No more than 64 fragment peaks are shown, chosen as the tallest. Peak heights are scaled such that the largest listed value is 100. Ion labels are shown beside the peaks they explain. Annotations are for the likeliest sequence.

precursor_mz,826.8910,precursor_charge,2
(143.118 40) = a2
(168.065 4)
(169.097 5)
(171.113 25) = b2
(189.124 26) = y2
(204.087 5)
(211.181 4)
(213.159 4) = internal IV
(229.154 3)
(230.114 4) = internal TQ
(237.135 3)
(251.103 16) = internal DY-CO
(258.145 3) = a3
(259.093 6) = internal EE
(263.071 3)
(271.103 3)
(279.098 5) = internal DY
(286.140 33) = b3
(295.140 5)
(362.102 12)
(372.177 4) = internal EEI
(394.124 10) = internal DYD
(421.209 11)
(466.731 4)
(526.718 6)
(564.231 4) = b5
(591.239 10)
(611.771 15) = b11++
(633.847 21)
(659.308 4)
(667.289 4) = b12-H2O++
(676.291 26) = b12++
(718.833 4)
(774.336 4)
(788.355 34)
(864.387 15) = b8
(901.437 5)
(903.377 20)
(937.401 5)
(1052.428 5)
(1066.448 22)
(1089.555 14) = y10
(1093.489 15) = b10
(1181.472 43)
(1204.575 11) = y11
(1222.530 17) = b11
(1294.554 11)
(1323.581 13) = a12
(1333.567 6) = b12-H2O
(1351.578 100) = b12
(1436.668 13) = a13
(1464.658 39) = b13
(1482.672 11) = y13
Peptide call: AVDYDGSRTQEEIVA 99%
Molecular formula: C69H109N19O28 | Calculated monoisotopic mass: 1651.7689 Da | Error: -0.9 ppm | Backbone bonds with an ion: 9 of 14 | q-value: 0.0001 | Organism: Mus musculus | Order not fixed by the main ion series: A1-V2, G6-R8, T9-Q10, V14-A15

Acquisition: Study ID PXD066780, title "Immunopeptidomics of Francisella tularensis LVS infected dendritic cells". MHC-II (I-Ab) complexes were immunoprecipitated with Y-3P antibody, acid-eluted and cleaned by SCX and C18 solid-phase extraction. Bacterial pellets were lysed in SDC and digested with Lys-C/trypsin. Nano-LC C18 reversed phase with positive-mode HCD DDA on a Q Exactive. The workflow contained no protease digestion step. For these measurements the instrument was Q Exactive.